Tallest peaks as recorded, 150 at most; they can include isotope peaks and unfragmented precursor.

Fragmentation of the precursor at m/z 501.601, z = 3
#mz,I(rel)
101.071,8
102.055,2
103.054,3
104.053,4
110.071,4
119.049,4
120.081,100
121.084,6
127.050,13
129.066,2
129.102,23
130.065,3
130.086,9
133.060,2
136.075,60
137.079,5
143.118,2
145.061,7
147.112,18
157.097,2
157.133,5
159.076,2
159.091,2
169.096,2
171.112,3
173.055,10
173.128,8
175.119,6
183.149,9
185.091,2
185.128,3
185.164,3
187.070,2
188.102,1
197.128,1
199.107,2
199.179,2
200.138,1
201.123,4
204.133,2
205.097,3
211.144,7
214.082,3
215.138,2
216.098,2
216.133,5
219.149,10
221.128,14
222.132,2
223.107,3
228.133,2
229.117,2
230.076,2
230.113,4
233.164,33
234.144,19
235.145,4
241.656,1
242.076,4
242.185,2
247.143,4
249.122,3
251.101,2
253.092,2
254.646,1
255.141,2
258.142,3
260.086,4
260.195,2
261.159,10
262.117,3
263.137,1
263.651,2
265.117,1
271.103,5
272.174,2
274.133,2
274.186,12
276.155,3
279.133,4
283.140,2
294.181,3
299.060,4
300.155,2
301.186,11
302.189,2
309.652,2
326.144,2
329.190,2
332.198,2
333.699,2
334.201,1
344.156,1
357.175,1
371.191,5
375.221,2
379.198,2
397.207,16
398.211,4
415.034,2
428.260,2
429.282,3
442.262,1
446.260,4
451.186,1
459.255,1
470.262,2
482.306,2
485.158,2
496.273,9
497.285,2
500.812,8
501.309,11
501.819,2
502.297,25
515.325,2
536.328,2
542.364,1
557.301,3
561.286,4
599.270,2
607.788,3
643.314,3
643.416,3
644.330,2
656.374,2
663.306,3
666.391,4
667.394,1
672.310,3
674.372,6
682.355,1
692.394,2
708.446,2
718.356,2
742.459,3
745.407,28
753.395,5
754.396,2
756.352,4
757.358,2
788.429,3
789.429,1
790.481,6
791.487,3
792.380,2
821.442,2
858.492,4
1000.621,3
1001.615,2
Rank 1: GDGSDAPLFTLKPGK (99%)
Backbone bonds with an ion: 11 of 14
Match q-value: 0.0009
Protein: L-ascorbate oxidase pectinesterase-like protein pollen-specific protein-like (SKS11, Q9LJF2)
Position in protein: 201-215
Protein's organism: Arabidopsis thaliana
Observed mass: 1501.781 Da
Assignments:
  120.08 immonium F
  121.08 immonium F isotope
  129.10 y1-18
  130.09 y1-17
  145.06 a2
  147.11 y1
  173.06 b2
  204.13 y2
  230.08 b3
  242.08 internal DGS-18
  260.09 internal DGS
  301.19 y3
  302.19 y3 isotope
  397.21 internal DAPL
  398.21 internal DAPL isotope
  429.28 y4
  485.16 b6-18
  536.33 y10^2
  542.36 y5
  643.42 y6
  790.48 y7
  791.49 y7 isotope
  1000.62 y9

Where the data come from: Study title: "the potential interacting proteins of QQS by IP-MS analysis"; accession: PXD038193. Sampled organism(s): Arabidopsis thaliana. Conditions of this sample: material: anthers; time: flower stage 12-15; genotype: QQS overexpression (35S:QQS-Flag); extract: anti-FLAG immunoprecipitation. Digestion of the proteins employed trypsin. Spectra were acquired by HCD fragmentation; the instrument was LTQ.